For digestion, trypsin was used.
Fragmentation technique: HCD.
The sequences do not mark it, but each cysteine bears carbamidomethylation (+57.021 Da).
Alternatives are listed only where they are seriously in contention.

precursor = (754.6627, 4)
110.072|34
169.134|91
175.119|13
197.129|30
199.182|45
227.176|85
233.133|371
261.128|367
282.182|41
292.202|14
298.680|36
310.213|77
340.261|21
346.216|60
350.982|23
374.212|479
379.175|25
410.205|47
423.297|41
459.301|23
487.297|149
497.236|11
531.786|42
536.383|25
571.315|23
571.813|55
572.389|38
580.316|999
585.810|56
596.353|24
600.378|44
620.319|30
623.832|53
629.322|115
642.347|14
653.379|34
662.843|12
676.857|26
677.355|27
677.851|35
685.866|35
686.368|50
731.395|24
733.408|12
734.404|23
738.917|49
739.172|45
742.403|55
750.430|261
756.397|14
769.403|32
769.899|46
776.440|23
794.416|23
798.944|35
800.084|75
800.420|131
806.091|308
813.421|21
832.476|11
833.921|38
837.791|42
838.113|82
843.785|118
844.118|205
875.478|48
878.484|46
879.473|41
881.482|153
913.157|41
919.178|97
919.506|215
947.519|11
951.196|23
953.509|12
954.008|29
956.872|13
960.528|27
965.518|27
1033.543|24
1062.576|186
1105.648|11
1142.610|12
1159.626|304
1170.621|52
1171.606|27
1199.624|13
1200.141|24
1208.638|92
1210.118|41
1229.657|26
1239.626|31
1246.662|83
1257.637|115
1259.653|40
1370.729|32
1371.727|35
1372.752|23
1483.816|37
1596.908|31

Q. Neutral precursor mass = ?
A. The neutral mass is 3014.622 Da, from (m/z − 1.00728) × 4.

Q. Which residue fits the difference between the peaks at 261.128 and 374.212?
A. The two peaks differ by 113.084; this matches leucine or isoleucine (L/I), residue mass 113.084.

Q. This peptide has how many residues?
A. Number of residues: 31.

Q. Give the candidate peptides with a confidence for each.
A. M(ox)LLLLPEAGRPALSPGHSPPSGAPGPPAGVR
Assignment confidence: very strong
Alternatives: none

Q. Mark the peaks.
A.
y1 +R	175.119
y6	596.353
y6^2	298.680
y7 +G	653.379
y8 +P	750.430
y10 +GA	878.484
y11 +S	965.518
y12 +P	1062.576
y12^2	531.786
y13 +P	1159.626
y13^2	580.316
y14 +S	1246.662
y14^2	623.832
y17^2 +PGH	769.403
y21^2	953.509
y26^2	1208.638
y26^3	806.091
y27^3 +L	843.785
y28^3 +L	881.482
y29^3 +L	919.178
y30^3 +L	956.872
b2 +M(ox)L	261.128
b3 +L	374.212
b4 +L	487.297
b5 +L	600.378
b29^2	1371.727
y8-NH3	733.408
y11-H2O	947.519
y13-NH3	1142.610
y13-H2O^2	571.315
y26-H2O^2	1199.624
b2-CH4SO	197.129
b3-CH4SO	310.213
b4-CH4SO	423.297
b5-CH4SO	536.383
a2	233.133
a3	346.216
a4	459.301
a5	572.389
internal LL-CO	199.182
internal LL	227.176
internal PAL	282.182
internal LLL	340.261
internal SPGH	379.175
internal PPSGA	410.205
imm(H)	110.072
y17^2 M+1	769.899
y27^3 M+1	844.118
y29^3 M+1	919.506

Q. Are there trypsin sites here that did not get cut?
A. No, none.

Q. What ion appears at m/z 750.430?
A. m/z 750.430, ion y8, the last 8 residues (PGPPAGVR), charge 1+.

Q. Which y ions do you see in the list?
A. y1, y6, y7, y8, y10, y11, y12, y13, y14, y17, y21, y26, y27, y28, y29 and y30.

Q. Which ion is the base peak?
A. m/z 580.316 is due to y13^2, that is, the last 13 residues (PPSGAPGPPAGVR), charge 2+.